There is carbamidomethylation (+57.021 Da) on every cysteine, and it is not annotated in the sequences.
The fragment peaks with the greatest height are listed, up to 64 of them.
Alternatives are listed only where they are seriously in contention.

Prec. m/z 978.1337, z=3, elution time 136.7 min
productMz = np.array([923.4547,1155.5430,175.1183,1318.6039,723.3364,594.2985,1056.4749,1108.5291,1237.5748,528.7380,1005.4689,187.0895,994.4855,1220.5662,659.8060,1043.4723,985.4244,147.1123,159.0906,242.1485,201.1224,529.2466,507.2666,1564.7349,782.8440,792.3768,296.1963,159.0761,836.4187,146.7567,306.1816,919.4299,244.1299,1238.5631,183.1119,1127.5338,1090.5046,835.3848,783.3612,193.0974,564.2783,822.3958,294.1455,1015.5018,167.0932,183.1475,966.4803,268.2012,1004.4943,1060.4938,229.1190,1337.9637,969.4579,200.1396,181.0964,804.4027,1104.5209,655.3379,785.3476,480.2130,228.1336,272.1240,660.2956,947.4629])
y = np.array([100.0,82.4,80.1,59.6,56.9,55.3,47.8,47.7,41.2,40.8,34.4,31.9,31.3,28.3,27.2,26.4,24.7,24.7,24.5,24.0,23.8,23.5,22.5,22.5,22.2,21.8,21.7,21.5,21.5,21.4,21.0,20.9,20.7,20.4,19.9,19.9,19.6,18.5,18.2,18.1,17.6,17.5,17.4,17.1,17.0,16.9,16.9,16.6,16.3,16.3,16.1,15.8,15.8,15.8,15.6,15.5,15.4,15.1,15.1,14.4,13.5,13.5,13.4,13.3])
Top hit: NYLQLHGDDVYYTLENASLESGFQR (prob. 0.98)
Formula: C130H190N34O44; Explained intensity: 53%; Bond coverage: 12 of 24; Measured neutral mass: 2931.379 Da; Order not fixed by the main ion series: N1-D9, Y12-L14, G22-Q24
Identified fragments:
159.0761 → internal AS
175.1183 → y1
183.1119 → internal SL-H2O
201.1224 → internal SL
242.1485 → internal LQ
507.2666 → y4
528.7380 → b9^2
594.2985 → y5
659.8060 → b11^2
723.3364 → y6
782.8440 → b13-H2O^2
836.4187 → y7
923.4547 → y8
994.4855 → y9
1005.4689 → b17^2
1056.4749 → b9
1108.5291 → y10
1155.5430 → b10
1220.5662 → y11-NH3
1237.5748 → y11
1318.6039 → b11

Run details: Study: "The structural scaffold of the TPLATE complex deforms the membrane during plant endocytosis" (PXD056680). The sample originates from Arabidopsis thaliana. The study determines the structure and flexibility of the plant TPLATE endocytic complex by integrative structural approaches including crosslinking mass spectrometry. Digestion of the proteins employed trypsin.